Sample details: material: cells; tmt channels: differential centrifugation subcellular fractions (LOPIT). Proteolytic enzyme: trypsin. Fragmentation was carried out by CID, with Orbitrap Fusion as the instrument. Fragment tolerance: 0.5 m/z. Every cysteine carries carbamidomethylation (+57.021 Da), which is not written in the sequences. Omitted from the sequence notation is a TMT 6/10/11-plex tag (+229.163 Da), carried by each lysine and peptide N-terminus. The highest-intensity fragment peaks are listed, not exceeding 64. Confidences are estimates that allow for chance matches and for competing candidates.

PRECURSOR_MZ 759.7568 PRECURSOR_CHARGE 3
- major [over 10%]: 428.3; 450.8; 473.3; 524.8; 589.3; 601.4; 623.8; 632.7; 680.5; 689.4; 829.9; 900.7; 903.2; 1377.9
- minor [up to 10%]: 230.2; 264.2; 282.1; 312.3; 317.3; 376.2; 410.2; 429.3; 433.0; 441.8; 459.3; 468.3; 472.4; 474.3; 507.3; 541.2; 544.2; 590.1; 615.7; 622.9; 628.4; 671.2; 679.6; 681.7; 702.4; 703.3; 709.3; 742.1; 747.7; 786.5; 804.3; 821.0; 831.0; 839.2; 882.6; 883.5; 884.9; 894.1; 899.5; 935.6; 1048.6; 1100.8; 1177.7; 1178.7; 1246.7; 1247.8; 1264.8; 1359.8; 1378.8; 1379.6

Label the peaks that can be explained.
376.2 [y1 +K], 473.3 [y2 +P], 601.4 [y3 +Q], 702.4 [y4 +T], 900.7 [y6 +PT], 450.8 [y6^2+], 507.3 [y7^2+ +L], 1100.8 [y8 +S], 317.3 [b1 +S], 935.6 [b7], 1048.6 [b8 +L], 524.8 [b8^2+], 1177.7 [b9 +E], 589.3 [b9^2+], 1264.8 [b10 +S], 1377.9 [b11 +L], 689.4 [b11^2+], 839.2 [b14^2+ +PTT], 903.2 [b15^2+ +Q], 882.6 [y6-H2O], 1246.7 [b10-H2O], 623.8 [b10-H2O^2+], 1359.8 [b11-H2O], 680.5 [b11-H2O^2+], 829.9 [b14-H2O^2+], 894.1 [b15-H2O^2+], 632.7 [b4 or b10^2+], 474.3 [y2 iso1], 883.5 [y6-H2O iso1], 1178.7 [b9 iso1], 1247.8 [b10-H2O iso1], 1378.8 [b11 iso1]

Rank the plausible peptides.
SPFAATMLESLPTTQPK (0.99)

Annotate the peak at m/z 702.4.
The m/z 702.4 peak is y4, meaning the last 4 residues (TQPK), charge 1+.

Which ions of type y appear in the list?
y1, y2, y3, y4, y6, y7 and y8.

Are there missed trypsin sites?
The peptide contains none.